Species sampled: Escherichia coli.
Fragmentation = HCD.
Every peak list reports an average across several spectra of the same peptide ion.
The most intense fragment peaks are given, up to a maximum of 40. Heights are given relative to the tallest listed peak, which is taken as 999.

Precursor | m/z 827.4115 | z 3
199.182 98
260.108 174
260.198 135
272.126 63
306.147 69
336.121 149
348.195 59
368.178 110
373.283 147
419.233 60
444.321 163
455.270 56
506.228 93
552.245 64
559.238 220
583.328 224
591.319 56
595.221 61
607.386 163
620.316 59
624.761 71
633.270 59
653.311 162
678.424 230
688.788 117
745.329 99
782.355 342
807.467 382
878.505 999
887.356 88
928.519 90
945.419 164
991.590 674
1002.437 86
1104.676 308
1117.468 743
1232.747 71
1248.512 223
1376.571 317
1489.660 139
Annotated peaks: 260.198 = y2, 373.283 = y3, 444.321 = y4, 607.386 = y5, 678.424 = y6, 807.467 = y7, 878.505 = y8, 991.590 = y9, 1104.676 = y10, 368.178 = b3, 653.311 = b6, 782.355 = b7, 945.419 = b8, 1002.437 = b9, 1117.468 = b10, 559.238 = b10++, 1248.512 = b11, 624.761 = b11++, 1376.571 = b12, 688.788 = b12++, 1489.660 = b13, 745.329 = b13++, 260.108 = internal-MQ, 272.126 = internal-AEA, 306.147 = internal-AYA, 336.121 = internal-YGD, 348.195 = internal-YAL, 419.233 = internal-AYAL
Rank 1: MVHN[+0.9840]GIEYGDMQLIAEAYALLK (almost certain, 99%)
PTMs: deamidation on N4
Bond coverage: 16 of 21
Order not fixed by the main ion series: M1-H3, N4-I6, L21-K22